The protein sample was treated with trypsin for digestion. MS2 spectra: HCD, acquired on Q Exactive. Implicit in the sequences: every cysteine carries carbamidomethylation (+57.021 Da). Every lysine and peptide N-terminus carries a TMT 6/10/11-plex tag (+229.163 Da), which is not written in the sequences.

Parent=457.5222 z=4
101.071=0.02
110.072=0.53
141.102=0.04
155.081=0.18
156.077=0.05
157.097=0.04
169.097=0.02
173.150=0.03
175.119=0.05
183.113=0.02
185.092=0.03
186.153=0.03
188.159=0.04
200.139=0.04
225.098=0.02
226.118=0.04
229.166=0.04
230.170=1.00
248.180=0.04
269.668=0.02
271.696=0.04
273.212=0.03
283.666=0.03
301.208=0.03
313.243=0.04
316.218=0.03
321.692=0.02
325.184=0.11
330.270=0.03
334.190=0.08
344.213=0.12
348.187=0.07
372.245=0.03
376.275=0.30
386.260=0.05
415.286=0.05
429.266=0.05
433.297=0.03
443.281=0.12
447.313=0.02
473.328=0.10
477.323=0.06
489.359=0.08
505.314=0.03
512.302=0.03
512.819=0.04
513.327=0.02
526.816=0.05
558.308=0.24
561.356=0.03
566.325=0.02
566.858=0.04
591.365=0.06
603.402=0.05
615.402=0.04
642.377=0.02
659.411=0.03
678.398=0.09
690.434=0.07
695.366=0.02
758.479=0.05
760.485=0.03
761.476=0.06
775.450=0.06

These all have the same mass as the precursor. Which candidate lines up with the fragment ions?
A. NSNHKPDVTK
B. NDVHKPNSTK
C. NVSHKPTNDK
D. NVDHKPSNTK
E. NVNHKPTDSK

D: NVDHKPSNTK.

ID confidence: 99%
Fragment matches:
y1: 376.28
y2: 477.32
y3: 591.37
y4: 678.40
y5: 775.45
y6²⁺: 566.86
b1: 344.21
b2: 443.28
b3: 558.31
b4: 695.37
b4²⁺: 348.19
b5²⁺: 526.82
a1: 316.22
a2: 415.29
H immonium: 110.07
cleaved tag: 230.17